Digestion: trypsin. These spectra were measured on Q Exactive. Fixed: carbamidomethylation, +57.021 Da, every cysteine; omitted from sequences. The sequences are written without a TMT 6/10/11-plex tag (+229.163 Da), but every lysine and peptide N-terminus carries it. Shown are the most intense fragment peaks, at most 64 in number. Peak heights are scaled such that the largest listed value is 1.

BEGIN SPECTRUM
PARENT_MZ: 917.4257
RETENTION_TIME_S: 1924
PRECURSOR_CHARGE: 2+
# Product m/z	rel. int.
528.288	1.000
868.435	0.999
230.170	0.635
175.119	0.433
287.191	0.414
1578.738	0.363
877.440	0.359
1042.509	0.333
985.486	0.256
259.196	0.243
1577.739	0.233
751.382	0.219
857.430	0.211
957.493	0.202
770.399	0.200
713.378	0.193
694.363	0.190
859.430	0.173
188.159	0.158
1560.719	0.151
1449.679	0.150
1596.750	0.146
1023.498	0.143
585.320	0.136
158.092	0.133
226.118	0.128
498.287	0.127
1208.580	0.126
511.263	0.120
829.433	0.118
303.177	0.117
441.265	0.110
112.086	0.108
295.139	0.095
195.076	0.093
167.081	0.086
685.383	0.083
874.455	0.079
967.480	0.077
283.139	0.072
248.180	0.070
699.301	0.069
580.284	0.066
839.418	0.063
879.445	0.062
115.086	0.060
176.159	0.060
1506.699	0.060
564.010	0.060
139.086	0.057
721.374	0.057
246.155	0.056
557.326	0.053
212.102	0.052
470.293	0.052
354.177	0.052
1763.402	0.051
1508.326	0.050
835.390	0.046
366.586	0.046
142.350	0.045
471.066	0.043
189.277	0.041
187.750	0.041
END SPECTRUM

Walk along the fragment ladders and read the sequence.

For precursor m/z 917.4257 and charge 2+: neutral mass 1832.837 Da.

y ions, from the C-terminus, starting at water plus a proton (19.018):
y1 175.119: +156.101 = R
y2 246.155: +71.036 = A
y3 303.177: +57.022 = G
y5 528.288: +225.111 = a gap that fits P + Q (order open)
From the end of the y ladder to the whole peptide (MH+): 1305.56 = an unassigned stretch

b series read N-terminus first; origin at a proton (1.007):
b1 287.191: +286.184 = G with the terminal +229.16
b3 441.265: +154.074 = a gap that fits G + P (order open)
b4 498.287: +57.022 = G
b5 585.320: +87.033 = S
b6 713.378: +128.058 = Q
b7 770.399: +57.021 = G
b8 857.430: +87.031 = S
b9 985.486: +128.056 = Q
b10 1042.509: +57.023 = G

b 1042.509 plus y 528.288 differs from the neutral mass plus two protons by 264.05 = an unassigned stretch

Sequence with mass gaps: G[154.074 Da]GSQGSQG[264.05 Da][225.111 Da]GAR.

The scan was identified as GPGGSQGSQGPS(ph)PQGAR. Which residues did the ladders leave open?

154.074 = PG (calculated 154.074)
264.05 = PS(ph) (calculated 264.051)
225.111 = PQ (calculated 225.111)
Peptide mass: 1832.837 Da (calculated).

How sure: 99%
Fragment matches: 175.119 [y1]; 246.155 [y2]; 303.177 [y3]; 528.288 [y5]; 287.191 [b1]; 441.265 [b3]; 498.287 [b4]; 585.320 [b5]; 713.378 [b6]; 770.399 [b7]; 857.430 [b8]; 985.486 [b9]; 1042.509 [b10]; 158.092 [y1-17]; 511.263 [y5-17]; 694.363 [y7-98]; 751.382 [y8-98]; 879.445 [y9-98]; 1023.498 [y11-98]; 1449.679 [y16-98]; 839.418 [b8-18]; 967.480 [b9-18]; 1208.580 [b12-98]; 259.196 [a1]; 470.293 [a4]; 557.326 [a5]; 685.383 [a6]; 829.433 [a8]; 957.493 [a9]; 868.435 [prec-98^2]; 212.102 [internal PGG]; 226.118 [internal PQ]; 283.139 [internal QGP]; 354.177 [internal PQGA]; 112.086 [imm(R-17)]; 230.170 [intact tag]